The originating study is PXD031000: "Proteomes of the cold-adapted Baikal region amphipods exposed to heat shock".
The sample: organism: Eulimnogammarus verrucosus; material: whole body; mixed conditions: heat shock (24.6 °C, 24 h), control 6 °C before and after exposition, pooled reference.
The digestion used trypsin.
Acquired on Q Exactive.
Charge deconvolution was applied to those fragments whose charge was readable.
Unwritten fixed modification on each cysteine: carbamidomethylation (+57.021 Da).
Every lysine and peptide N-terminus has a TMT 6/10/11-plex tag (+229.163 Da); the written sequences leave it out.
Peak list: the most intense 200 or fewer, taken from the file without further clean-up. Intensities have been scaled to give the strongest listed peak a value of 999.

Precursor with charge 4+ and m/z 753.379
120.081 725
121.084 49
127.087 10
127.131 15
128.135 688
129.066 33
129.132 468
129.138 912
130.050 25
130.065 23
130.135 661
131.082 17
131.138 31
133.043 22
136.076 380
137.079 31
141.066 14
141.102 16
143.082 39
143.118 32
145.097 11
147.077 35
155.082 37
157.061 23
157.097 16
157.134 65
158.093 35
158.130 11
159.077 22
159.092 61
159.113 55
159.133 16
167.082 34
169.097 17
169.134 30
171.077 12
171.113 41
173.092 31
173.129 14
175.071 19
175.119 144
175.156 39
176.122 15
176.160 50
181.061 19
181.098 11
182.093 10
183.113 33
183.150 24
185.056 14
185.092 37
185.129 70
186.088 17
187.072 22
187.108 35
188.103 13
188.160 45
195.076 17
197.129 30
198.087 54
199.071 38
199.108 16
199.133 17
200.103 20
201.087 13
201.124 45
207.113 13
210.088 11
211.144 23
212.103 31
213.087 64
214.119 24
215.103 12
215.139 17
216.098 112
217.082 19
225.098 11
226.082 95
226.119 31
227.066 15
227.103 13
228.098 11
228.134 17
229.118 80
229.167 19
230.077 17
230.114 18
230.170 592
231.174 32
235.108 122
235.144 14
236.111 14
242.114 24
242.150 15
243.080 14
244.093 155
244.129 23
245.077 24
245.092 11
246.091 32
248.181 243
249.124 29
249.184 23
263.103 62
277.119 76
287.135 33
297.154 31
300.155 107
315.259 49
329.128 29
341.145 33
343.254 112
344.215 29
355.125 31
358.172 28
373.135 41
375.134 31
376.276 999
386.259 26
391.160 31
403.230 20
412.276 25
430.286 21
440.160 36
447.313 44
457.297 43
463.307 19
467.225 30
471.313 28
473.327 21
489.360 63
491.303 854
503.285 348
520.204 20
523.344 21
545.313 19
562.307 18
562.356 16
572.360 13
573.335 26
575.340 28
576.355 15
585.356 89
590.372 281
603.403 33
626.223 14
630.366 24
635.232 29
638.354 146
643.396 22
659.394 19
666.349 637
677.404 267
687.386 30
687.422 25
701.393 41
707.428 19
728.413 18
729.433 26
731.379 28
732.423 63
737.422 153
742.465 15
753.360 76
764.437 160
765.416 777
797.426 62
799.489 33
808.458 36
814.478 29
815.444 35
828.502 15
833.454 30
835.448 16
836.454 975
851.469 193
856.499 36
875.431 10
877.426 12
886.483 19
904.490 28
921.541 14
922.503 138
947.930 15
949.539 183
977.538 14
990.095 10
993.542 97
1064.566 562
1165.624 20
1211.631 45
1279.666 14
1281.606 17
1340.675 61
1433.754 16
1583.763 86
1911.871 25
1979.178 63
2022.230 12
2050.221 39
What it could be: {"LCYVALDFENEM[Oxidation]NTAAASSSVDK as its M+1 isotope": 0.85}
PTMs: oxidation on M12
Theoretical neutral mass: 3008.4513 Da
Precursor neutral mass: 3009.487 Da (M+1 peak)
Residues whose order the peaks leave open: N10-E11, T14-A15
Explained peaks: 120.081 [F immonium], 121.084 [F immonium isotope], 127.131 [tag reporter], 128.135 [tag reporter], 129.132 [tag reporter], 129.138 [tag reporter], 130.135 [tag reporter], 131.082 [int. AS-CO], 131.138 [tag reporter], 133.043 [C(cam) immonium], 136.076 [Y immonium], 137.079 [Y immonium isotope], 141.066 [int. AS-H2O], 143.082 [int. AA], 143.118 [int. VA-CO], 145.097 [int. TA-CO], 147.077 [int. SS-CO], 155.082 [int. TA-H2O], 157.061 [int. SS-H2O], 157.134 [int. AL-CO], 159.077 [int. AS], 159.113 [int. SV-CO], 169.097 [int. SV-H2O], 171.113 [int. VA], 173.092 [int. TA], 175.071 [int. SS], 185.129 [int. AL], 187.108 [int. SV], 188.103 [int. NT-CO], 198.087 [int. NT-H2O], 201.124 [int. LD-CO], 212.103 [int. AAS-H2O], 214.119 [int. AAA], 215.103 [int. VD], 216.098 [int. NT], 226.082 [int. EN-H2O], 226.119 [int. TAA-H2O], 229.118 [int. LD], 230.114 [int. AAS], 230.170 [intact tag], 231.174 [intact tag isotope], 235.108 [int. DF-CO], 236.111 [int. DF-CO isotope], 244.093 [int. EN], 244.129 [int. TAA], 249.124 [int. FE-CO], 263.103 [int. DF], 277.119 [int. FE], 287.135 [int. NTA], 300.155 [int. ALD], 315.259 [a1+], 343.254 [b1+], 355.125 [int. ENE-H2O], 358.172 [int. NTAA], 373.135 [int. ENE], 376.276 [y1+], 391.160 [int. FEN], 491.303 [y2+], 503.285 [b2+], 520.204 [int. FENE], 572.360 [y3-H2O+], 590.372 [y3+], 638.354 [a3+], 659.394 [y4-H2O+], 666.349 [b3+], 677.404 [y4+], 737.422 [a4+], 764.437 [y5+], 765.416 [b4+], 808.458 [a5+], 833.454 [y6-H2O+], 836.454 [b5+], 851.469 [y6+], 904.490 [y7-H2O+], 921.541 [a6+], 922.503 [y7+], 949.539 [b6+], 993.542 [y8+], 1064.566 [b7+], 1165.624 [y10+], 1211.631 [b8+], 1279.666 [y11+], 1340.675 [b9+], 1583.763 [b11+]